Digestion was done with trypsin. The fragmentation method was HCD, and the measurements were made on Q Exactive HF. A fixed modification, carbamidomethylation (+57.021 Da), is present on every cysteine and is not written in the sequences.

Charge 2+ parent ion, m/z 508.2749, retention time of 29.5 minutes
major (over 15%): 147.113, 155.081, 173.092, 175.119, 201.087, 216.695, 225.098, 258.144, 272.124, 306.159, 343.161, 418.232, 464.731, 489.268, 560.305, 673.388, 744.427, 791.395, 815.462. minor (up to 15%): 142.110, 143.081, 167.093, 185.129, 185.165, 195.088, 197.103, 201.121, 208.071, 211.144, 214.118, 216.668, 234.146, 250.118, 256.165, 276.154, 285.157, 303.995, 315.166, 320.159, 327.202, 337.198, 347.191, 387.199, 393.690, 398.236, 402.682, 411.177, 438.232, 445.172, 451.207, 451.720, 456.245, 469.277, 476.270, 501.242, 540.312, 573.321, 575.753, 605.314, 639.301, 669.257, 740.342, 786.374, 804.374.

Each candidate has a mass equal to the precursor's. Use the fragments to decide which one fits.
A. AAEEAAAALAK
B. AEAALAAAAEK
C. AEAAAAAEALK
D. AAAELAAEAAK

B
Looking at matched b and y ions, we get 4 for A, 14 for B, 8 for C and 10 for D.

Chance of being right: 0.99
Assignments: int AA at 143.08, y(1) at 147.11, a(2) at 173.09, int AL at 185.13, b(2) at 201.09, int AAA at 214.12, int AAL at 256.17, y(2)-H2O at 258.14, b(3) at 272.12, y(2) at 276.15, int AAAA at 285.16, a(4) at 315.17, int AALA at 327.20, y(7)++ at 337.20, b(4) at 343.16, y(3) at 347.19, y(4) at 418.23, b(5)-H2O at 438.23, b(5) at 456.25, y(5) at 489.27, y(6) at 560.31, y(7) at 673.39, y(8) at 744.43, y(9) at 815.46
Apparently also in the isolation window: SHWEELSK (2+, m/z 508.25): b(2) at 225.10, y(2) at 234.15, b(3) at 411.18, y(4) at 476.27, y(5) at 605.31, y(6) at 791.40